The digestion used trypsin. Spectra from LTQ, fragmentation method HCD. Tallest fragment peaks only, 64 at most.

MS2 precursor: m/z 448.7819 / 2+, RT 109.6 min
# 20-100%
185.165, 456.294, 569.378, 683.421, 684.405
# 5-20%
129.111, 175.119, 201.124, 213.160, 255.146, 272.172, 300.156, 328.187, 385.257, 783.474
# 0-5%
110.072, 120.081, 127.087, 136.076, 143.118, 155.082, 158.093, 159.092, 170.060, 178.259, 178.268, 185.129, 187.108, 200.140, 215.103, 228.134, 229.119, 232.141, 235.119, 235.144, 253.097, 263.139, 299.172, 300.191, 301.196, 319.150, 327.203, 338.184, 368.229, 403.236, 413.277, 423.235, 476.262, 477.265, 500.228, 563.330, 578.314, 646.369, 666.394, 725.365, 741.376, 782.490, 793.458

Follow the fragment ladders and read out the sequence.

The precursor at m/z 448.7819, charge 2+, has a neutral mass of 895.549 Da.

For the y series, read from the C-terminus and start from water plus a proton (19.018):
y1 175.119: +156.101 = R
y2 272.172: +97.053 = P
y3 385.257: +113.085 = L/I
y4 456.294: +71.037 = A
y5 569.378: +113.084 = L/I
y6 684.405: +115.027 = perhaps D
y7 783.474: +99.069 = V
From the last y ion up to MH+: 113.08 = L/I

b ions read from the N-terminal end; the starting point is a proton (1.007):
b2 213.160: +212.153 = a gap that could be L/I + V
b3 328.187: +115.027 = perhaps D

So far the sequence reads LV[gap 115.027]LALPR, with masses in place of the unread parts. Leu and Ile weigh the same, so both are written L.

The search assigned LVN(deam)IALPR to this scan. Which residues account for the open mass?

N(deam) weighs 115.027, for the gap of 115.027.
Peptide mass: 895.549 Da (calculated).

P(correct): 99%
Peak identities: 158.093 -> y1-17, 175.119 -> y1, 185.129 -> int. IA, 185.165 -> a2, 187.108 -> int. VN(deam)-28, 201.124 -> int. N(deam)I-28, 213.160 -> b2, 215.103 -> int. VN(deam), 229.119 -> int. N(deam)I, 255.146 -> y2-17, 272.172 -> y2, 300.156 -> int. N(deam)IA, 300.191 -> a3, 328.187 -> b3, 368.229 -> y3-17, 385.257 -> y3, 456.294 -> y4, 569.378 -> y5, 684.405 -> y6, 783.474 -> y7